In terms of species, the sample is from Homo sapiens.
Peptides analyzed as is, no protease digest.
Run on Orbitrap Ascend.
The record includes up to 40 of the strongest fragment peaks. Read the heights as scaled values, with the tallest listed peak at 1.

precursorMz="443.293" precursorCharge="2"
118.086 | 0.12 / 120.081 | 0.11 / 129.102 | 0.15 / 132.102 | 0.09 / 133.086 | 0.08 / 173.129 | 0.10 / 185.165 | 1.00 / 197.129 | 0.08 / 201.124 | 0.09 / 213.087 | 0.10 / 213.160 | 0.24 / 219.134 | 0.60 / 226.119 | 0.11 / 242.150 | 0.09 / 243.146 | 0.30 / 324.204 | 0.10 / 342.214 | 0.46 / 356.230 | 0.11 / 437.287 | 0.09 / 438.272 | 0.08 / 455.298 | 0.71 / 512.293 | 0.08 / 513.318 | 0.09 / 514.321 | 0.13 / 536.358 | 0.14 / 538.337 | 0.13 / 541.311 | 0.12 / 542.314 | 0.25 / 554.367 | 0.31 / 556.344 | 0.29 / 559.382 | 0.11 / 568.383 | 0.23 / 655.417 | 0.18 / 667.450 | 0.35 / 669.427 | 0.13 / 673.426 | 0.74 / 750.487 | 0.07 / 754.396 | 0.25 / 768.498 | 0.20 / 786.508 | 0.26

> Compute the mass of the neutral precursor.
From (m/z − 1.00728) × 2 we get 884.571 Da.

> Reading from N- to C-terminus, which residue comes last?
Valine, written V.

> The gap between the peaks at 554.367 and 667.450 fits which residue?
It works out to 113.083, which fits leucine or isoleucine (L/I) (residue mass 113.084).

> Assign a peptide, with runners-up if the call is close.
VLNKVITV
Confidence: 0.99

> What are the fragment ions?
y1 at 118.086; a2 at 185.165; y2-H2O at 201.124; b2 at 213.160; y2 at 219.134; int. NK at 243.146; int. NKV at 342.214; int. LNK at 356.230; b4-H2O at 437.287; b4-NH3 at 438.272; b4 at 455.298; b5-H2O at 536.358; b5 at 554.367; y5 at 559.382; y6-H2O at 655.417; b6 at 667.450; y6 at 673.426; b7-H2O at 750.487; b7 at 768.498; y7 at 786.508

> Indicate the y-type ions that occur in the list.
y1, y2, y5, y6 and y7.